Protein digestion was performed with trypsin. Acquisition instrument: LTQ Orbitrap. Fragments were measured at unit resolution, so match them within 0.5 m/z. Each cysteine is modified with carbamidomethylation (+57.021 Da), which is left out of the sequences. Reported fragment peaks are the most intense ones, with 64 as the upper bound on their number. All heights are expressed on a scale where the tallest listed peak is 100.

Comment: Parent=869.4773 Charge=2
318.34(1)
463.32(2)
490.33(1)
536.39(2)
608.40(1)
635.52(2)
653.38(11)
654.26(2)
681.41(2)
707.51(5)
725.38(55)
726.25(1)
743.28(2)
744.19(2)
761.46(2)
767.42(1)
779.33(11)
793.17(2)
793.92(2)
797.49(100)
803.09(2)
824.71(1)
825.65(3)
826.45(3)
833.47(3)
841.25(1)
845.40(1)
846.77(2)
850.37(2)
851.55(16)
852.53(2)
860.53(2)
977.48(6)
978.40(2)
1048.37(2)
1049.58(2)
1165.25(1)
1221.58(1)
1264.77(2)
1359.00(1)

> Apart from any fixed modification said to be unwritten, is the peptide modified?
Yes. What should be reported: a heavy SILAC label on K16.

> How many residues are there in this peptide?
Number of residues: 16.

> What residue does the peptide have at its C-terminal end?
Lysine, K.

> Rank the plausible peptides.
1. GTMIASEAPLLHHQVK(+6.02) - 0.99

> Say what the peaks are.
725.38 y13^2+, 743.28 b8-H2O, 793.17 b15^2+, 977.48 y8, 978.40 y8 isotope, 1264.77 y11

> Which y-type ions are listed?
y8, y11 and y13.

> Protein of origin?
Large ribosomal subunit protein uL24m (Mrpl24, Q9CQ06), residues 106 to 121.

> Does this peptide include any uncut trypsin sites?
The peptide contains none.

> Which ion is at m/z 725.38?
It is y13^2+ at m/z 725.38: the last 13 residues (IASEAPLLHHQVK), charge 2+.